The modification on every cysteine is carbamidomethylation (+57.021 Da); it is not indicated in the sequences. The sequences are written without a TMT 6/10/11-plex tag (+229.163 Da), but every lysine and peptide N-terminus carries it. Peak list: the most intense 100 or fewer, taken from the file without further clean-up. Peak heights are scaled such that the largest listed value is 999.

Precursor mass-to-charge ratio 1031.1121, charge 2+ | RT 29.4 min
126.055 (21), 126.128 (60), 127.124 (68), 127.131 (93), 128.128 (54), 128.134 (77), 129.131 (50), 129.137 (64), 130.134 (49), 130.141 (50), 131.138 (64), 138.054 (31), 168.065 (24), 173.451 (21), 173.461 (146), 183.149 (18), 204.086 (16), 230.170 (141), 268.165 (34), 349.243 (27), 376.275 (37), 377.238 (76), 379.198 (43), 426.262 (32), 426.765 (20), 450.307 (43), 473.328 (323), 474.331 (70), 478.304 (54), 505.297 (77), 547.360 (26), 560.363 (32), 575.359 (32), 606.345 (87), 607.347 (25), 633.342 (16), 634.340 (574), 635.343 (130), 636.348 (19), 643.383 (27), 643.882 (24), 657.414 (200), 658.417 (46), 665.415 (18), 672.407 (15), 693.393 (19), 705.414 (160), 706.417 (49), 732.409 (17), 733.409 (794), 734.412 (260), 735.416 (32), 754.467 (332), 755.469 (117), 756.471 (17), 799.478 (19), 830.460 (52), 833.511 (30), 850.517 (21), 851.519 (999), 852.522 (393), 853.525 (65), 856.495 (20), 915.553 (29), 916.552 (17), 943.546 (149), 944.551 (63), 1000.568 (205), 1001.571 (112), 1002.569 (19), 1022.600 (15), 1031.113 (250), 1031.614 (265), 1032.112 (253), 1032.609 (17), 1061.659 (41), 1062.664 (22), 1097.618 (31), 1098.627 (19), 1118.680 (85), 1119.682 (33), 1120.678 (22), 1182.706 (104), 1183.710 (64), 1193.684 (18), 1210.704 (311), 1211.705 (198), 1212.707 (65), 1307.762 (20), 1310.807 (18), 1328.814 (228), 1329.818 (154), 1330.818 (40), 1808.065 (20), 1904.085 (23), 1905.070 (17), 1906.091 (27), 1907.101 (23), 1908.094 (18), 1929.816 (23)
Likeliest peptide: FQEVPLGPLPPPSPK
Probability correct: 99%
Modified residues: only the fixed ones
Chemical formula: C93[13C]8H159N19[15N]2O24
Precursor mass error: +1.0 ppm
Matched intensity: 92%
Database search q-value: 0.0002
Source protein: Beta-galactosidase-1-like protein (GLB1L, Q6UWU2)
Position in protein: 355-369
Observed mass: 2060.210 Da
Order taken from the database: none
Annotated peaks: 126.128 tag reporter, 127.124 tag reporter, 127.131 tag reporter, 128.128 tag reporter, 128.134 tag reporter, 129.131 tag reporter, 129.137 tag reporter, 130.134 tag reporter, 130.141 tag reporter, 131.138 tag reporter, 230.170 cleaved tag, 268.165 internal-PLG, 349.243 a1, 376.275 y1, 377.238 b1, 379.198 internal-PPPS, 473.328 y2, 474.331 y2 iso1, 478.304 internal-PLGPL, 505.297 b2, 560.363 y3, 575.359 internal-PLGPLP, 606.345 a3, 607.347 a3 iso1, 634.340 b3, 635.343 b3 iso1, 636.348 b3 iso2, 657.414 y4, 658.417 y4 iso1, 705.414 a4, 706.417 a4 iso1, 733.409 b4, 734.412 b4 iso1, 735.416 b4 iso2, 754.467 y5, 755.469 y5 iso1, 756.471 y5 iso2, 830.460 b5, 833.511 y6-H2O, 851.519 y6, 852.522 y6 iso1, 853.525 y6 iso2, 915.553 a6, 916.552 a6 iso1, 943.546 b6, 944.551 b6 iso1, 1000.568 b7, 1001.571 b7 iso1, 1002.569 b7 iso2, 1022.600 precursor-NH3 2+, 1031.113 precursor 2+, 1031.614 precursor 2+ iso1, 1032.112 precursor 2+ iso2, 1032.609 precursor 2+ iso3, 1061.659 y8, 1062.664 y8 iso1, 1097.618 b8, 1098.627 b8 iso1, 1118.680 y9, 1119.682 y9 iso1, 1120.678 y9 iso2, 1182.706 a9, 1183.710 a9 iso1, 1193.684 b9-NH3, 1210.704 b9, 1211.705 b9 iso1, 1212.707 b9 iso2, 1307.762 b10, 1310.807 y11-H2O, 1328.814 y11, 1329.818 y11 iso1, 1330.818 y11 iso2

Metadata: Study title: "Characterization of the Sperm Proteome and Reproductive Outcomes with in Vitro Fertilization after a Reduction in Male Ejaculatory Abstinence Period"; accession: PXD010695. The sample analysed here came from Homo sapiens. The study asks why semen from a short ejaculatory abstinence gives better sperm quality and IVF outcomes. Normal men gave a semen sample after 3–7 days of abstinence and a second one after 1–3 hours, and sperm proteomes and protein lysine modifications were compared between the two abstinence periods. Sample conditions: material: sperm from semen; clinical group: normal. The peptides come from proteins digested with trypsin. Note that the data were acquired on Orbitrap Fusion with HCD fragmentation.